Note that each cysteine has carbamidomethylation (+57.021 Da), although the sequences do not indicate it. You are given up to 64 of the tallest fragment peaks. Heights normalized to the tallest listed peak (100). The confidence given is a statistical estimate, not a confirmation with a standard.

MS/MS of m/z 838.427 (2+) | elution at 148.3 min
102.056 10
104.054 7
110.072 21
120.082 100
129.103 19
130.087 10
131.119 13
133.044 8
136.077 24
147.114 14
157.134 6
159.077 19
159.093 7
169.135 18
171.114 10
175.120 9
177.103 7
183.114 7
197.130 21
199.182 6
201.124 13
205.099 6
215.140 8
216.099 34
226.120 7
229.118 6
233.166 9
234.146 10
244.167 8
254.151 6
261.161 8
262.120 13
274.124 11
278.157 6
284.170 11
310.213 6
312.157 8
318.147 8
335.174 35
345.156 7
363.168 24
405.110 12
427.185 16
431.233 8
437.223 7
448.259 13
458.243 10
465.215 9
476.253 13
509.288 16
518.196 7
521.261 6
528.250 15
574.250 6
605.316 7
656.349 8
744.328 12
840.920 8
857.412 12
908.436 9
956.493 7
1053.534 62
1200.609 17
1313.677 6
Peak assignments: 147.114 -> y1 | 278.157 -> y2 | 528.250 -> y4 | 744.328 -> y6 | 857.412 -> y7 | 1053.534 -> y9 | 1200.609 -> y10 | 1313.677 -> y11 | 159.077 -> b2 | 216.099 -> b3 | 363.168 -> b4 | 476.253 -> b5 | 129.103 -> y1-H2O | 130.087 -> y1-NH3 | 345.156 -> b4-H2O | 458.243 -> b5-H2O | 605.316 -> b6-H2O | 335.174 -> a4 | 448.259 -> a5 | 169.135 -> PV-CO internal | 177.103 -> GF-CO internal | 183.114 -> LS-H2O internal | 197.130 -> PV internal | 201.124 -> LS internal | 205.099 -> GF internal | 233.166 -> FL-CO internal | 261.161 -> FL internal | 262.120 -> GGF internal | 310.213 -> PVL internal | 102.056 -> immonium E | 104.054 -> immonium M | 120.082 -> immonium F | 136.077 -> immonium Y
Proposed peptide: TGGFLFPVLSESYMK
Est. probability: 99%
Modifications: none
Share of listed intensity explained: 68%
Cleavages seen: 10 of 14
Neutral mass: 1674.839 Da
Residues whose order the peaks leave open: T1-G2, P7-V8, S10-E11, S12-Y13

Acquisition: The sample was sourced from Candida albicans. The study examines how loss of the main mitochondrial RNA-degrading complex (mtEXO) changes the mitochondrial proteome of Candida albicans. Proteins from mitochondria isolated from mutant and control strains were compared by LC-MS/MS. Recorded for this sample: material: isolated mitochondria; extract: FASP trypsin digest. The digesting enzyme was trypsin. Tandem mass spectra were obtained on LTQ Orbitrap Elite by means of HCD fragmentation.